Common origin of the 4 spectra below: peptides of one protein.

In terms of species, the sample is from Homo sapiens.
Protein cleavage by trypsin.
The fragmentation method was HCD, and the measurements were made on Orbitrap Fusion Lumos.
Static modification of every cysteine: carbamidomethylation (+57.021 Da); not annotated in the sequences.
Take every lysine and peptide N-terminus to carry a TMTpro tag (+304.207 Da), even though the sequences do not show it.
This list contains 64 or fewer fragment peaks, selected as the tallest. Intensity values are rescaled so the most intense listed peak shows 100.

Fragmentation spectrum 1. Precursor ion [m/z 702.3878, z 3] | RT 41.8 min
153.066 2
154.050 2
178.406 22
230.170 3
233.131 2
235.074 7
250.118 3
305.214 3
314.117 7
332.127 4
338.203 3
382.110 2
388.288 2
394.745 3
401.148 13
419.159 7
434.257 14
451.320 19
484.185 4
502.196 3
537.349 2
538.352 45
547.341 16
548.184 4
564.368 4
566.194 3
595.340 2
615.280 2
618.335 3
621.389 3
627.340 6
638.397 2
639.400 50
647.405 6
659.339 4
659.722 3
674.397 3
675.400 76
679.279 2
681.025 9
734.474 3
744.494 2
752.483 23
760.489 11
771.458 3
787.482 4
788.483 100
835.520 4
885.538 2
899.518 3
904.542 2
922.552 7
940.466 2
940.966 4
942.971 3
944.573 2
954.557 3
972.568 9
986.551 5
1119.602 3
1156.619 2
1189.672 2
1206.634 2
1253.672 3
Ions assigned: 451.320 -> y1 +K; 538.352 -> y2 +S; 639.400 -> y3 +T; 752.483 -> y4 +L; 899.518 -> y5 +M[+15.9949]; 986.551 -> y6 +S; 659.339 -> y9++ +PSM[+15.9949]; 434.257 -> b1 +E; 547.341 -> b2 +L; 675.400 -> b3 +Q; 788.483 -> b4 +L; 885.538 -> b5 +P; 972.568 -> b6 +S; 1119.602 -> b7 +M[+15.9949]; 1206.634 -> b8 +S; 621.389 -> y3-H2O; 734.474 -> y4-H2O; 835.520 -> y5-CH4SO; 922.552 -> y6-CH4SO; 1156.619 -> y8-CH4SO; 1253.672 -> y9-CH4SO; 627.340 -> y9-CH4SO++; 771.458 -> b4-NH3; 954.557 -> b6-H2O; 647.405 -> a3; 760.489 -> a4; 944.573 -> a6; 235.074 -> int(SM[+15.9949]); 314.117 -> int(PSM[+15.9949]-H2O); 332.127 -> int(PSM[+15.9949]); 382.110 -> int(M[+15.9949]SM[+15.9949]); 419.159 -> int(PSM[+15.9949]S); 566.194 -> int(PSM[+15.9949]SM[+15.9949]); 679.279 -> int(PSM[+15.9949]SM[+15.9949]L); 305.214 -> intact tag
Proposed peptide: ELQLPSM[+15.9949]SM[+15.9949]LTSK, 0.99

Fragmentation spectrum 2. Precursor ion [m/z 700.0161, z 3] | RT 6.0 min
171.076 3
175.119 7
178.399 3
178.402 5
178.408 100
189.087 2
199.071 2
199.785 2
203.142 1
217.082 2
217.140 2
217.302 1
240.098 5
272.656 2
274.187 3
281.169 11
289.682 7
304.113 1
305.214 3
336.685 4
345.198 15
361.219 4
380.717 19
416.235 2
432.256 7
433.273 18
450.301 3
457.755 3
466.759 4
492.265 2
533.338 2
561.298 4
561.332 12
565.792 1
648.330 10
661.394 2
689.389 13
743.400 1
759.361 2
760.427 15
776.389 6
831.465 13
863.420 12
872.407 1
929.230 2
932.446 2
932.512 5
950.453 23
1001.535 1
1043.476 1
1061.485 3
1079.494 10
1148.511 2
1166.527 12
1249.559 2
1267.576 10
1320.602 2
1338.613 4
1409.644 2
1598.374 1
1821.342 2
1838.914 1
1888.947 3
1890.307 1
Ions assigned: 175.119 -> y1 +R; 274.187 -> y2 +V; 361.219 -> y3 +S; 432.256 -> y4 +A; 561.298 -> y5 +E; 648.330 -> y6 +S; 776.389 -> y7 +Q; 863.420 -> y8 +S; 950.453 -> y9 +S; 1079.494 -> y10 +E; 1166.527 -> y11 +S; 1267.576 -> y12 +T; 1338.613 -> y13 +A; 1409.644 -> y14 +A; 433.273 -> b1 +Q; 561.332 -> b2 +Q; 689.389 -> b3 +Q; 760.427 -> b4 +A; 831.465 -> b5 +A; 932.512 -> b6 +T; 759.361 -> y7-NH3; 932.446 -> y9-H2O; 1061.485 -> y10-H2O; 1148.511 -> y11-H2O; 1249.559 -> y12-H2O; 1320.602 -> y13-H2O; 743.400 -> b4-NH3; 1001.535 -> b7-H2O; 533.338 -> a2; 661.394 -> a3; 171.076 -> int(TS-H2O); 189.087 -> int(TS); 199.071 -> int(SE-H2O); 217.082 -> int(SE); 304.113 -> int(SES); 305.214 -> intact tag
Proposed peptide: QQQAATSESSQSEASVR, 0.99

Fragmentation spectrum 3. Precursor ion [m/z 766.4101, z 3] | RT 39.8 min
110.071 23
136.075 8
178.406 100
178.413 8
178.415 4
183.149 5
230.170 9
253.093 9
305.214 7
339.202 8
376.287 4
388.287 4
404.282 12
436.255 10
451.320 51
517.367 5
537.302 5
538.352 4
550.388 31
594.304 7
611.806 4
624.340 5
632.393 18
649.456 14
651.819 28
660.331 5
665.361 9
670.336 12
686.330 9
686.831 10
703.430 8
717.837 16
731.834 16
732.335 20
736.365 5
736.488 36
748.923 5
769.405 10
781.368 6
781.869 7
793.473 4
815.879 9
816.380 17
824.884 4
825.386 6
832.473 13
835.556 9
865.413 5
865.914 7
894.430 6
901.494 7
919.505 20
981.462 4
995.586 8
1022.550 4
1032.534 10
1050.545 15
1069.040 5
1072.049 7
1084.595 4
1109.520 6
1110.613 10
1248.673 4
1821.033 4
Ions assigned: 451.320 -> y1 +K; 550.388 -> y2 +V; 649.456 -> y3 +V; 736.488 -> y4 +S; 835.556 -> y5 +V; 995.586 -> y6 +C; 1110.613 -> y7 +D; 624.340 -> y8++ +H; 404.282 -> b1 +V; 517.367 -> b2 +L; 632.393 -> b3 +D; 703.430 -> b4 +A; 832.473 -> b5 +E; 919.505 -> b6 +S; 1050.545 -> b7 +M; 594.304 -> b8++ +H; 651.819 -> b9++ +D; 731.834 -> b10++ +C; 781.368 -> b11++ +V; 824.884 -> b12++ +S; 901.494 -> b6-H2O; 1032.534 -> b7-H2O; 815.879 -> b12-H2O++; 865.413 -> b13-H2O++; 376.287 -> a1; 1022.550 -> a7; 253.093 -> int(HD); 110.071 -> immonium H; 305.214 -> intact tag; 732.335 -> b10++ isotope; 781.869 -> b11++ isotope; 825.386 -> b12++ isotope; 865.914 -> b13-H2O++ isotope
Proposed peptide: VLDAESMHDCVSVVK, 0.99

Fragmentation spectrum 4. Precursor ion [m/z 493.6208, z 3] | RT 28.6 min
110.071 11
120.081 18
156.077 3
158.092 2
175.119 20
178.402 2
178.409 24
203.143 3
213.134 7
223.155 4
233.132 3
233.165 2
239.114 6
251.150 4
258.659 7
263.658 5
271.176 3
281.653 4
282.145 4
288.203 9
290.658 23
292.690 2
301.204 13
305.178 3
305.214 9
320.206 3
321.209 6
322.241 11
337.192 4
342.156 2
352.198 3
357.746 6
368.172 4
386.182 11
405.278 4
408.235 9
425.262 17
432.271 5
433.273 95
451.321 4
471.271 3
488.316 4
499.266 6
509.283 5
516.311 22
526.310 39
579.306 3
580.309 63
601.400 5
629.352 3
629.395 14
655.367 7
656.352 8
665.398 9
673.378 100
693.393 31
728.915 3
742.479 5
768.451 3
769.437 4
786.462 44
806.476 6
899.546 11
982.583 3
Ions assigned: 175.119 -> y1 +R; 288.203 -> y2 +I; 425.262 -> y3 +H; 213.134 -> y3++; 526.310 -> y4 +T; 263.658 -> y4++; 673.378 -> y5 +F; 337.192 -> y5++; 786.462 -> y6 +L; 899.546 -> y7 +L; 433.273 -> b1 +Q; 580.309 -> b2 +M[+15.9949]; 693.393 -> b3 +L; 806.476 -> b4 +L; 158.092 -> y1-NH3; 271.176 -> y2-NH3; 408.235 -> y3-NH3; 509.283 -> y4-NH3; 655.367 -> y5-H2O; 656.352 -> y5-NH3; 768.451 -> y6-H2O; 769.437 -> y6-NH3; 982.583 -> y8-CH4SO; 516.311 -> b2-CH4SO; 629.395 -> b3-CH4SO; 742.479 -> b4-CH4SO; 405.278 -> a1; 665.398 -> a3; 223.155 -> int(HI-CO); 239.114 -> int(TH); 251.150 -> int(HI); 352.198 -> int(THI); 368.172 -> int(FTH-H2O); 386.182 -> int(FTH); 499.266 -> int(LFTH); 110.071 -> immonium H; 120.081 -> immonium F; 305.214 -> intact tag
Proposed peptide: QM[+15.9949]LLFTHIR, 0.99

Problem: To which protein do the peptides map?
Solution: E3 ubiquitin-protein ligase HUWE1 (HUWE1, Q7Z6Z7).